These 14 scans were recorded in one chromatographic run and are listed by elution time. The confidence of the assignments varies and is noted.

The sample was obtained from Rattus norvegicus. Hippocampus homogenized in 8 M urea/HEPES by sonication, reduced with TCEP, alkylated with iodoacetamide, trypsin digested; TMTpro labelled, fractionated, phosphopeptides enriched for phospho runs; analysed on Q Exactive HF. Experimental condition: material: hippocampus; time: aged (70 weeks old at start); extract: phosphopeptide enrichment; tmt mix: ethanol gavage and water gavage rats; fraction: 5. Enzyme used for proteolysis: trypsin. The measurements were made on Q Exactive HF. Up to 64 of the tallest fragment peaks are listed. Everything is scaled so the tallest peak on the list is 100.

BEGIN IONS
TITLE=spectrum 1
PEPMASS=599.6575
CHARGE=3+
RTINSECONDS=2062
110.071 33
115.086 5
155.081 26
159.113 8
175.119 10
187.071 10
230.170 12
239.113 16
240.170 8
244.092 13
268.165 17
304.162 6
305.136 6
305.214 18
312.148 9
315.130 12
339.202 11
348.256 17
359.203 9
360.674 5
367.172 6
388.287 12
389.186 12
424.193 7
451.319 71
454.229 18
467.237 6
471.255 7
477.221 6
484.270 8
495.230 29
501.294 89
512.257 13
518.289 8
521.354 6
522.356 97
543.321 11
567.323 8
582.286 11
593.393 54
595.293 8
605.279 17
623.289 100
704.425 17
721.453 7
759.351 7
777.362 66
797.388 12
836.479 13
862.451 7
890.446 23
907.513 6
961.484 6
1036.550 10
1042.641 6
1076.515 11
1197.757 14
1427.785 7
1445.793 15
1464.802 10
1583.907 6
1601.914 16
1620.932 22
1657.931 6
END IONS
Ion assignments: 623.29 = b6+ | 522.36 = y2+ | 451.32 = y1+ | 777.36 = b8+ | 593.39 = y3+ | 110.07 = imm(H) | 495.23 = b5+ | 155.08 = int PG | 890.45 = b9+ | 305.21 = tag ion | 454.23 = int PGLAD | 605.28 = b6-H2O+ | 704.43 = y4-NH3+ | 268.17 = int PGL | 239.11 = b2+ | 836.48 = y5+ | 244.09 = int DQ | 389.19 = b8++ | 315.13 = int ADQ | 582.29 = int PGLADQ | 1076.52 = b11+ | 339.20 = int PGLA | 187.07 = int AD | 312.15 = b6++ | 595.29 = a6+ | 759.35 = b8-H2O+ | 721.45 = y4+ | 424.19 = b4+ | 862.45 = a9+ | 961.48 = b10+ | 907.51 = y6+ | 477.22 = b5-H2O+ | 367.17 = b3+ | 467.24 = a5+ | 360.67 = b7++
Ranked matches: {"HTQGAQPGLADQAAK(tmtpro)": "99%"}

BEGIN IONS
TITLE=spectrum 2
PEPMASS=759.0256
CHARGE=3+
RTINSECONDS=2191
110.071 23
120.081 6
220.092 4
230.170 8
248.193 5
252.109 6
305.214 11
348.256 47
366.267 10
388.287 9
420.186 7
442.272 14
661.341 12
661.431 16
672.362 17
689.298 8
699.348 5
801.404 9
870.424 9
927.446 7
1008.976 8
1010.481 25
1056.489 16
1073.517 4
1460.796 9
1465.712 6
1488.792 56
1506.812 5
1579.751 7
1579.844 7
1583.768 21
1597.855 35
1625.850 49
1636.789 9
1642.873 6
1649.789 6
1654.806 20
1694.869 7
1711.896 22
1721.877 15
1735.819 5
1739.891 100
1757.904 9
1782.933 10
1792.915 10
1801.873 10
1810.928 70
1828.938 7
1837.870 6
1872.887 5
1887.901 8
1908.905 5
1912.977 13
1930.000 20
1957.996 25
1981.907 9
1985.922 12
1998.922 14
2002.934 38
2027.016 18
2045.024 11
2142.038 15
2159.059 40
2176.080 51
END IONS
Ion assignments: 1739.89 = b10-H3PO4+ | 1810.93 = b11-H3PO4+ | 1488.79 = b8-H3PO4+ | 1625.85 = b9-H3PO4+ | 1958.00 = b12-H3PO4+ | 110.07 = imm(H) | 672.36 = b3+ | 1056.49 = b7-H3PO4+ | 442.27 = b1+ | 2045.02 = b13-H3PO4+ | 305.21 = tag ion | 870.42 = b5-H3PO4+ | 801.40 = b4+ | 689.30 = y6+ | 420.19 = y4-H2O+ | 927.45 = b6-H3PO4+ | 252.11 = int HN | 120.08 = imm(F) | 1837.87 = b10+ | 1908.91 = b11+ | 1735.82 = y13-H3PO4+ | 220.09 = y2+
Ranked matches: {"(tmtpro)-HTEES(ph)GEK(tmtpro)HNAFSN": "98%"}

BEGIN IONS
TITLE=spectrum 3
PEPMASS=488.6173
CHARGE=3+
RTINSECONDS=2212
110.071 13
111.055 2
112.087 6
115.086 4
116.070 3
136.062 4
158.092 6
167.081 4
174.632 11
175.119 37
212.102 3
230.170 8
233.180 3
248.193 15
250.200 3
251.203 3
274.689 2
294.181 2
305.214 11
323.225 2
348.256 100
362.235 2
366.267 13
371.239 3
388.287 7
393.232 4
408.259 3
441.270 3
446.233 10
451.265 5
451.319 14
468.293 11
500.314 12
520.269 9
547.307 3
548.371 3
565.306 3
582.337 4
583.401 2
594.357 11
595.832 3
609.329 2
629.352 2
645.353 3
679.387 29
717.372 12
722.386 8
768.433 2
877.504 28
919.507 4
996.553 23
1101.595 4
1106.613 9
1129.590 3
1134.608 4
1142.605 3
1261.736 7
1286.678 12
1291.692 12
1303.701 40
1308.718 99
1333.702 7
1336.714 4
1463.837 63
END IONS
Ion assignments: 1463.84 = p+ | 175.12 = y1+ | 679.39 = y6+ | 996.55 = b7+ | 500.31 = a3+ | 468.29 = y4+ | 305.21 = tag ion | 112.09 = imm(R-NH3) | 158.09 = y1-NH3+ | 451.27 = y4-NH3+ | 582.34 = y5+ | 393.23 = b5++ | 919.51 = y8-NH3+ | 595.83 = b9++ | 565.31 = y5-NH3+ | 547.31 = b8++ | 371.24 = y3+ | 768.43 = b5-NH3+ | 294.18 = int PPV | 629.35 = b4+ | 362.24 = b1+
Ranked matches: {"(tmtpro)-GS(-h2o)PTRPNPPVR": "80%", "(tmtpro)-GSPT(-h2o)RPNPPVR": "5%"}

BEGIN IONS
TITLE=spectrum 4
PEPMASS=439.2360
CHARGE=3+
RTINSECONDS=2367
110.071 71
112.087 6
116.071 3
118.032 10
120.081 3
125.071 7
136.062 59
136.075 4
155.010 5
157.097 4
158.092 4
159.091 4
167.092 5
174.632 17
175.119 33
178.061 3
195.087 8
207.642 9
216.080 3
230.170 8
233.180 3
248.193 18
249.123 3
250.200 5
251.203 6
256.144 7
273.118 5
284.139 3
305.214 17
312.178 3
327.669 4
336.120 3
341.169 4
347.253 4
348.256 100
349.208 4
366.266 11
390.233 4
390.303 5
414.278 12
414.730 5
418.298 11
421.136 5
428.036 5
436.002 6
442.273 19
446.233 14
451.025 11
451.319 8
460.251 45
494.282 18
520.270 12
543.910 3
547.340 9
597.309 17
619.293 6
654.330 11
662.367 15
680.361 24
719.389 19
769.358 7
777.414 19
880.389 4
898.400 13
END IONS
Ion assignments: 110.07 = imm(H) | 460.25 = y4+ | 175.12 = y1+ | 719.39 = b4+ | 597.31 = y5+ | 305.21 = tag ion | 662.37 = b3+ | 898.40 = y8+ | 654.33 = y6+ | 418.30 = b1+ | 547.34 = b2+ | 769.36 = y7+ | 112.09 = imm(R-NH3) | 390.30 = a1+ | 273.12 = y2-NH3+ | 880.39 = y8-H2O+ | 158.09 = y1-NH3+ | 327.67 = y6++
Ranked matches: {"(tmtpro)-LEN(deam)GHGLDR": "99%"}

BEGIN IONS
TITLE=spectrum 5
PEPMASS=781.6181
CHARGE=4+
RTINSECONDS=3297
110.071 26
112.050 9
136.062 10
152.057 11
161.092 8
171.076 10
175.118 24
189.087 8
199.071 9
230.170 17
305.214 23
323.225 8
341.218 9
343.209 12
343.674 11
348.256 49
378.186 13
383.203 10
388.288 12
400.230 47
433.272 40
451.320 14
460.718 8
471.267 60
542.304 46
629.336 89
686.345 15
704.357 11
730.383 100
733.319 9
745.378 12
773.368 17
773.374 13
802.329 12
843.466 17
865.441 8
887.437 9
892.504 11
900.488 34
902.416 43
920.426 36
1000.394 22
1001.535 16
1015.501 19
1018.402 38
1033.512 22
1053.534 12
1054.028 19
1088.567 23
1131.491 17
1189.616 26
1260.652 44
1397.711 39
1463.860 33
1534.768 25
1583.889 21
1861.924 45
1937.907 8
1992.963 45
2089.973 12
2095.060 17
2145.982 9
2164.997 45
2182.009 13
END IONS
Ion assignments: 730.38 = y8+ | 629.34 = y7+ | 471.27 = y5+ | 400.23 = y4+ | 542.30 = y6+ | 1992.96 = y20+ | 1861.92 = y19+ | 1260.65 = y14+ | 433.27 = b1+ | 1397.71 = y15+ | 1018.40 = b6+ | 920.43 = b6-H3PO4+ | 900.49 = y10+ | 110.07 = imm(H) | 1189.62 = y13+ | 1534.77 = y16+ | 175.12 = y1+ | 305.21 = tag ion | 1088.57 = y12+ | 1033.51 = b7-H3PO4+ | 1000.39 = b6-H2O+ | 1054.03 = y21++ iso1 | 1131.49 = b7+ | 843.47 = y9+ | 1001.54 = y11+ | 1053.53 = y21++ | 802.33 = b4+ | 343.21 = y3+ | 704.36 = b4-H3PO4+ | 383.20 = y4-NH3+ | 171.08 = int TS-H2O | 887.44 = y18-NH3++ | 189.09 = int TS | 1937.91 = b15-H3PO4+ | 161.09 = int TS-CO
Ranked matches: {"(tmtpro)-QS(ph)SDSELMAQQHHATSTGLTSAAGPAR": "60%", "(tmtpro)-QSS(ph)DSELMAQQHHATSTGLTSAAGPAR": "35%"}

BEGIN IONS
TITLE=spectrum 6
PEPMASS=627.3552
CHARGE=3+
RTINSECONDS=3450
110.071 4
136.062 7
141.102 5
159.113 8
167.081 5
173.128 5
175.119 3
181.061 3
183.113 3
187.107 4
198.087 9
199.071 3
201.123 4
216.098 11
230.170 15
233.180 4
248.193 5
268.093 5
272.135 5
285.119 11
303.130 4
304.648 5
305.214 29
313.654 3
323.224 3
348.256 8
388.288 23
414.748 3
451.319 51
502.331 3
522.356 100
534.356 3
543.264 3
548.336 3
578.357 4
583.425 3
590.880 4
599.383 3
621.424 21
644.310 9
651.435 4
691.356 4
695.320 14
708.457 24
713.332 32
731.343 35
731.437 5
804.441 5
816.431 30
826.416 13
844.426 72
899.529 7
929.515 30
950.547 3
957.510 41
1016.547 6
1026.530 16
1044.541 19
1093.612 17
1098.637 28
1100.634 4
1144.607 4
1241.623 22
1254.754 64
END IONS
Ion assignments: 522.36 = y2+ | 844.43 = b8+ | 451.32 = y1+ | 957.51 = b9+ | 731.34 = b7+ | 713.33 = b7-H2O+ | 929.52 = a9+ | 816.43 = a8+ | 305.21 = tag ion | 708.46 = y4+ | 1241.62 = b12-H2O+ | 621.42 = y3+ | 1044.54 = b10+ | 1026.53 = b10-H2O+ | 826.42 = b8-H2O+ | 216.10 = int NT | 285.12 = int SQS-H2O | 644.31 = b6+ | 198.09 = int NT-H2O | 159.11 = int SV-CO | 1016.55 = a10+ | 173.13 = int SL-CO | 272.14 = b5++ | 303.13 = int SQS | 201.12 = int SL | 187.11 = int SV | 543.26 = b5+ | 183.11 = int SL-H2O | 313.65 = b6-H2O++
Ranked matches: {"RGNNTTSLLSQSVAK(tmtpro)": "99%"}

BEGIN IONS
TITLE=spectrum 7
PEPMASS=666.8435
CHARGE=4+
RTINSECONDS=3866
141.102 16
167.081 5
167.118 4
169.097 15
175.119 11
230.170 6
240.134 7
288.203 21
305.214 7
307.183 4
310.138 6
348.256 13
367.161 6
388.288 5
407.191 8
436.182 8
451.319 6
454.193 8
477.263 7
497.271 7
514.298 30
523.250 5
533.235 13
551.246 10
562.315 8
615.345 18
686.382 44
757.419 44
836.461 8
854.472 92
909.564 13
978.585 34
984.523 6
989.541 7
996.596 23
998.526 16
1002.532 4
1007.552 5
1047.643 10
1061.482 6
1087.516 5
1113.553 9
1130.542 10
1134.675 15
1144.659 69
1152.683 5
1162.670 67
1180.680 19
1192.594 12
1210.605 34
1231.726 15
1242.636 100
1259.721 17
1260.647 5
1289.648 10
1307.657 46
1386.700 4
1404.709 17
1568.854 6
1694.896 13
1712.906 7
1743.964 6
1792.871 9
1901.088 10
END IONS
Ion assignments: 1242.64 = b6-H2O+ | 854.47 = y8+ | 1162.67 = b6-H3PO4+ | 1307.66 = y13+ | 757.42 = y7+ | 686.38 = y6+ | 1210.61 = y12+ | 978.59 = b4-H3PO4+ | 514.30 = y4+ | 288.20 = y2+ | 615.35 = y5+ | 1404.71 = y14+ | 1259.72 = b7-H3PO4+ | 998.53 = y10+ | 141.10 = int PA-CO | 169.10 = int PA | 909.56 = b3+ | 1192.59 = y12-H2O+ | 175.12 = y1+ | 1289.65 = y13-H2O+ | 551.25 = int PPPDGS | 1792.87 = b12-H2O+ | 1113.55 = y11+ | 407.19 = int PPPD | 454.19 = int PPDGS | 836.46 = y8-H2O+ | 497.27 = y4-NH3+ | 477.26 = b2+ | 305.21 = tag ion | 240.13 = int PAA | 1712.91 = b12-H3PO4+ | 367.16 = int PPDG | 310.14 = int PPD | 1568.85 = b10-H3PO4+ | 1260.65 = b6+ | 1386.70 = y14-H2O+
Ranked matches: {"(tmtpro)-GN(deam)K(tmtpro)S(ph)PSPPPDGSPAATPEIR": "90%"}

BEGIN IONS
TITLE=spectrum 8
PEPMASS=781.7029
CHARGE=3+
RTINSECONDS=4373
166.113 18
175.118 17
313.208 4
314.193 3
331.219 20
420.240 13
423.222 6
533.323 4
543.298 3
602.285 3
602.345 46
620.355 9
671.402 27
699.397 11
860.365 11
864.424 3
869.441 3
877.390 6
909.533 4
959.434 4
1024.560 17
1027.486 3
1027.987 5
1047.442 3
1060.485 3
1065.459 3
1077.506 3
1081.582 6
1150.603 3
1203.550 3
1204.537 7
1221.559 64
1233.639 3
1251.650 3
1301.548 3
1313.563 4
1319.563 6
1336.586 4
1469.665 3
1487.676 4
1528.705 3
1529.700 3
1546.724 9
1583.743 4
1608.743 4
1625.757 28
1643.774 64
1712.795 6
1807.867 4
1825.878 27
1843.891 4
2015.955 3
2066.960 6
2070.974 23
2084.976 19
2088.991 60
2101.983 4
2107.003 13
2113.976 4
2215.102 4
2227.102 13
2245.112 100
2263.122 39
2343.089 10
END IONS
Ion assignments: 1221.56 = y11+ | 1643.77 = y15+ | 602.35 = b3-H3PO4+ | 1625.76 = y15-H2O+ | 1825.88 = y17-H3PO4+ | 331.22 = y2+ | 166.11 = y2++ | 175.12 = y1+ | 1024.56 = b7-H3PO4+ | 420.24 = b1+ | 699.40 = b4-H3PO4+ | 860.37 = y7-NH3+ | 2343.09 = p+ | 1546.72 = y14+ | 1204.54 = y11-NH3+ | 1712.80 = y16-H3PO4+ | 423.22 = int PPLN(deam) | 1319.56 = y12-NH3+ | 1081.58 = b8-H3PO4+ | 877.39 = y7+ | 1336.59 = y12+ | 533.32 = b2+ | 909.53 = b6-H3PO4+ | 313.21 = y2-H2O+ | 959.43 = y8-NH3+ | 1529.70 = y14-NH3+ | 1528.71 = y14-H2O+ | 314.19 = y2-NH3+ | 1060.49 = y9-NH3+ | 1203.55 = y11-H2O+ | 543.30 = y4+ | 1077.51 = y9+
Ranked matches: {"(tmtpro)-DLS(ph)PPLN(deam)GSTVSC(cam)SPDRR": "90%"}

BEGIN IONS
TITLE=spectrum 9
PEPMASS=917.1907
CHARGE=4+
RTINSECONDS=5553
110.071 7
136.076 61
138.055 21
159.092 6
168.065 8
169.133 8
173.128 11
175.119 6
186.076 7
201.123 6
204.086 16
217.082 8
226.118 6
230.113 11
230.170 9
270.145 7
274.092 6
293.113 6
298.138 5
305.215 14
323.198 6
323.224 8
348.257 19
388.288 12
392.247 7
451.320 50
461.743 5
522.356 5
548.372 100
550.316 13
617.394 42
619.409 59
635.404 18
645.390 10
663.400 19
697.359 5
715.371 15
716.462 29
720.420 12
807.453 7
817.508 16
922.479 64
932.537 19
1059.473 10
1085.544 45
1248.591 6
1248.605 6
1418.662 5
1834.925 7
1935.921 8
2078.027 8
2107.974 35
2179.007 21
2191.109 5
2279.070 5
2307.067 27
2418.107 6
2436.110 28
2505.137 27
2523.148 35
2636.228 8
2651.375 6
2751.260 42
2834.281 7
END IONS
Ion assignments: 548.37 = y2+ | 922.48 = b7+ | 136.08 = imm(Y) | 451.32 = y1+ | 1085.54 = b8+ | 617.39 = y3-H3PO4+ | 716.46 = y4-H3PO4+ | 2505.14 = b21-NH3+ | 932.54 = y6-H3PO4+ | 663.40 = b4+ | 635.40 = a4+ | 817.51 = y5-H3PO4+ | 715.37 = y3+ | 305.22 = tag ion | 550.32 = b3+ | 720.42 = b5+ | 173.13 = int LS-CO | 645.39 = b4-H2O+ | 217.08 = int ES | 1935.92 = b15+ | 807.45 = b6+ | 2834.28 = b24-NH3+ | 392.25 = b1+ | 1248.61 = b9+ | 201.12 = int LS | 2418.11 = b20-NH3+ | 293.11 = int YE | 697.36 = y3-H2O+
Ranked matches: {"(tmtpro)-STGLGSDYYELSDSRGNAQESLDTVS(ph)PK(tmtpro) with an M+1 precursor": "65%", "(tmtpro)-STGLGSDYYELSDSRGN(deam)AQESLDT(ph)VSPK(tmtpro)": "35%"}

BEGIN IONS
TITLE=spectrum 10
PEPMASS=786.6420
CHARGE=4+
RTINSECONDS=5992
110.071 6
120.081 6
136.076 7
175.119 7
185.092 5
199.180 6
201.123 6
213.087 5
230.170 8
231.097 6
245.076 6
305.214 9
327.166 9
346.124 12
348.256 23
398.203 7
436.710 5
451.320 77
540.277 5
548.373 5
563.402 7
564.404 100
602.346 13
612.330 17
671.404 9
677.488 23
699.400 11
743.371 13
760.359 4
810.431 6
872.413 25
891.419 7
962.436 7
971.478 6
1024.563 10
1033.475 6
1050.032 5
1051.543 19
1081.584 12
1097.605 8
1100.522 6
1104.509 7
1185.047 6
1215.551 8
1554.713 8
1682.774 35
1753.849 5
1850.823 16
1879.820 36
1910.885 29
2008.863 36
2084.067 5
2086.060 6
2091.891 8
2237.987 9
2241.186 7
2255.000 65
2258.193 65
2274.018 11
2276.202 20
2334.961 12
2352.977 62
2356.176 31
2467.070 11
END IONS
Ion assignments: 564.40 = y2+ | 451.32 = y1+ | 1879.82 = b13+ | 2008.86 = b14+ | 1682.77 = b12-H3PO4+ | 1910.89 = b14-H3PO4+ | 872.41 = b5+ | 677.49 = y3+ | 612.33 = b3+ | 743.37 = b4+ | 346.12 = int TED | 2467.07 = b18+ | 305.21 = tag ion | 1215.55 = b8+ | 2091.89 = b15-H2O+ | 1554.71 = b11-H3PO4+ | 891.42 = b13-H3PO4++ | 136.08 = imm(Y) | 1185.05 = b18-H3PO4++ | 231.10 = int ET | 971.48 = b6+ | 245.08 = int ED | 1100.52 = b7+ | 213.09 = int ET-H2O
Ranked matches: {"(tmtpro)-GSYMEVEDNRS(ph)QVETEDLILK(tmtpro)": "98%"}

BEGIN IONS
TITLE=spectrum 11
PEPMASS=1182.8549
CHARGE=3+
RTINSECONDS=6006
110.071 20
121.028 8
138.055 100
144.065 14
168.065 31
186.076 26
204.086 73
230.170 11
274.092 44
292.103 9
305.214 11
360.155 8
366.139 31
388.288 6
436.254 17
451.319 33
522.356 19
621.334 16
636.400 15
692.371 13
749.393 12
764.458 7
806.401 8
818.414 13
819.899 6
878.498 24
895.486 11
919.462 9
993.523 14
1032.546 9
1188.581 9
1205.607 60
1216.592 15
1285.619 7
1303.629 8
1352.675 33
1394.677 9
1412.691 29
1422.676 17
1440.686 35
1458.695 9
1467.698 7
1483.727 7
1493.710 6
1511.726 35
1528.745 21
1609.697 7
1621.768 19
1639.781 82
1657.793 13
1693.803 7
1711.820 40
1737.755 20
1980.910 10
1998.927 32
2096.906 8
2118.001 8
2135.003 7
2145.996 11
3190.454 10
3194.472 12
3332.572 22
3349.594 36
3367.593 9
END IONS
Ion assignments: 1205.61 = y8+ | 1711.82 = y12+ | 1352.68 = y9+ | 451.32 = y1+ | 878.50 = y5+ | 110.07 = imm(H) | 1737.76 = b14-H3PO4+ | 522.36 = y2+ | 436.25 = b1+ | 621.33 = b3+ | 636.40 = y3+ | 993.52 = y6+ | 818.41 = b6-H2O+ | 692.37 = b4+ | 749.39 = b5+ | 305.21 = tag ion | 919.46 = b7-H3PO4+ | 1032.55 = b8-H3PO4+ | 1188.58 = y8-NH3+ | 360.16 = int PFD | 2096.91 = b17-H3PO4+ | 1467.70 = y10+ | 1609.70 = b13-H3PO4+ | 1693.80 = y12-H2O+ | 764.46 = y4+ | 2135.00 = y16+
Ranked matches: {"(tmtpro)-MGQAGST(ph)IS(ph)N(deam)SHAQPFDFPDDNQNAK(tmtpro)": "90%"}

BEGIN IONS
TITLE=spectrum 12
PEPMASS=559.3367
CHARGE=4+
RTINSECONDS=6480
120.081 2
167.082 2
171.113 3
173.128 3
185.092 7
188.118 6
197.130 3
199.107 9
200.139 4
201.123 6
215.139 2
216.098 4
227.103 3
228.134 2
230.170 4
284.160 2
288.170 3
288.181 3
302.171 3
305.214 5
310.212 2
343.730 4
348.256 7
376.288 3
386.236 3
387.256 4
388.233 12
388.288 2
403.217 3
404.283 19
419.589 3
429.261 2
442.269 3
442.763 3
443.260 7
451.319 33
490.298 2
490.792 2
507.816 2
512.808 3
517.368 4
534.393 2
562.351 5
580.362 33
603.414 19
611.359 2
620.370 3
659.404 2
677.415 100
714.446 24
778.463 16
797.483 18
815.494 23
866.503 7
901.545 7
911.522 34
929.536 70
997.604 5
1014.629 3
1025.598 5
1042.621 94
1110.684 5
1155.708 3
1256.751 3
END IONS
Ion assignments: 677.42 = y3+ | 1042.62 = b7+ | 929.54 = b6+ | 911.52 = b6-H2O+ | 580.36 = y2+ | 451.32 = y1+ | 714.45 = b4+ | 815.49 = b5+ | 404.28 = b1+ | 797.48 = b5-H2O+ | 778.46 = y4+ | 199.11 = int TP | 901.55 = a6+ | 201.12 = int TV | 1025.60 = b7-NH3+ | 562.35 = y2-H2O+ | 305.21 = tag ion | 216.10 = int TN | 517.37 = b2+ | 200.14 = int NL-CO | 227.10 = int PE | 1155.71 = b8+ | 376.29 = a1+ | 1014.63 = a7+ | 442.27 = int TNLI | 173.13 = int TV-CO | 171.11 = int TP-CO | 197.13 = int IT-H2O | 1256.75 = b9+ | 403.22 = int TTVT | 302.17 = int TTV | 228.13 = int NL | 215.14 = int IT | 284.16 = int TTV-H2O | 659.40 = y3-H2O+
Ranked matches: {"(tmtpro)-VIS(-h2o)QTNLITTVTPEK(tmtpro)": "75%", "(tmtpro)-VISQT(-h2o)NLITTVTPEK(tmtpro)": "10%"}

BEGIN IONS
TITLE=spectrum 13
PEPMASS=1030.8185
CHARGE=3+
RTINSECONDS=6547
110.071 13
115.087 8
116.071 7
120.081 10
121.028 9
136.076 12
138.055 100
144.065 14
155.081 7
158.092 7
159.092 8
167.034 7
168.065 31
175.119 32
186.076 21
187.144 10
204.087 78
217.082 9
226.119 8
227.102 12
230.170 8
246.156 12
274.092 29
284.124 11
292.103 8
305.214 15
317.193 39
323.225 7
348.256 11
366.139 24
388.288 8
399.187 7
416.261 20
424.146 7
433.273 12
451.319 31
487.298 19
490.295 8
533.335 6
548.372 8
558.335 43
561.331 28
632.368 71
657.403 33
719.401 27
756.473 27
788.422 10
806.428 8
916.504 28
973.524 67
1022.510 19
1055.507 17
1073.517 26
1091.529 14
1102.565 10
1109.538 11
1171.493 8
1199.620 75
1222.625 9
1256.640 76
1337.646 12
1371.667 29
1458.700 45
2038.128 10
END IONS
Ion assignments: 1256.64 = y13+ | 1199.62 = y12+ | 632.37 = b5+ | 973.52 = y10+ | 1458.70 = y15+ | 558.34 = y6+ | 317.19 = y3+ | 657.40 = y7+ | 175.12 = y1+ | 1371.67 = y14+ | 561.33 = b4+ | 916.50 = y9+ | 756.47 = y8+ | 719.40 = b6+ | 416.26 = y4+ | 1022.51 = b9+ | 487.30 = y5+ | 305.21 = tag ion | 1091.53 = b10-H2O+ | 246.16 = y2+ | 227.10 = int PE | 433.27 = b2+ | 1337.65 = b12+ | 1109.54 = b10+ | 284.12 = int GPE | 1102.57 = y11+ | 788.42 = b7-H2O+ | 1222.63 = b11+ | 217.08 = int TD | 490.30 = b3+ | 806.43 = b7+ | 158.09 = y1-NH3+ | 155.08 = int GP | 533.34 = a4+
Ranked matches: {"(tmtpro)-GAGAASSTDSLDT(ph)LSN(deam)GPEGC(cam)VVAAVAAR with an M+1 precursor": "90%"}

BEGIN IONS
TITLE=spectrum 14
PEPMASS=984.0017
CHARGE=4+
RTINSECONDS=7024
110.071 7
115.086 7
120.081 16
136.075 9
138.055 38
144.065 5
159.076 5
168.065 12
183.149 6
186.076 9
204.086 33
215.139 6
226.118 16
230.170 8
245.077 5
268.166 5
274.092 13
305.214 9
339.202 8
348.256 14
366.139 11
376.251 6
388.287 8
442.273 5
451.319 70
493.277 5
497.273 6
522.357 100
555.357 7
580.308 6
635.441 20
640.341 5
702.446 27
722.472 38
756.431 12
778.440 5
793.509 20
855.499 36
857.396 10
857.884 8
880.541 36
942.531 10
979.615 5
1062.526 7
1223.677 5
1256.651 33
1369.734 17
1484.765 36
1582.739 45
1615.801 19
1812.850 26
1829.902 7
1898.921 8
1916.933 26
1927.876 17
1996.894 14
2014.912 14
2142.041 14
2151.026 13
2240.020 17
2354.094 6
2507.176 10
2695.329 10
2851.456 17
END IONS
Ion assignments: 522.36 = y2+ | 451.32 = y1+ | 1582.74 = b12+ | 722.47 = y4+ | 1484.77 = b12-H3PO4+ | 855.50 = b5+ | 880.54 = y6+ | 1256.65 = b10-H3PO4+ | 1812.85 = b14+ | 1916.93 = b16-H3PO4+ | 635.44 = y3+ | 793.51 = y5+ | 1615.80 = b13-H3PO4+ | 1927.88 = b15+ | 2240.02 = b18+ | 1369.73 = b11-H3PO4+ | 226.12 = int PQ | 2014.91 = b16+ | 2142.04 = b18-H3PO4+ | 1996.89 = b16-H2O+ | 756.43 = b4+ | 857.40 = b13++ | 2507.18 = b21-H2O+ | 942.53 = b6+ | 305.21 = tag ion | 339.20 = int PQL | 1829.90 = b15-H3PO4+ | 555.36 = b2+ | 110.07 = imm(H) | 215.14 = int TL | 245.08 = int DE | 1223.68 = y9+ | 442.27 = b1+ | 159.08 = int TG | 979.62 = y7+
Ranked matches: {"(tmtpro)-HLSNVSS(ph)TGSIDMVDSPQLATLADEVSASLAK(tmtpro) with an M+1 precursor": "40%", "(tmtpro)-HLSNVSSTGS(ph)IDMVDSPQLATLADEVSASLAK(tmtpro) with an M+1 precursor": "35%", "(tmtpro)-HLSNVSST(ph)GSIDMVDSPQLATLADEVSASLAK(tmtpro) with an M+1 precursor": "20%"}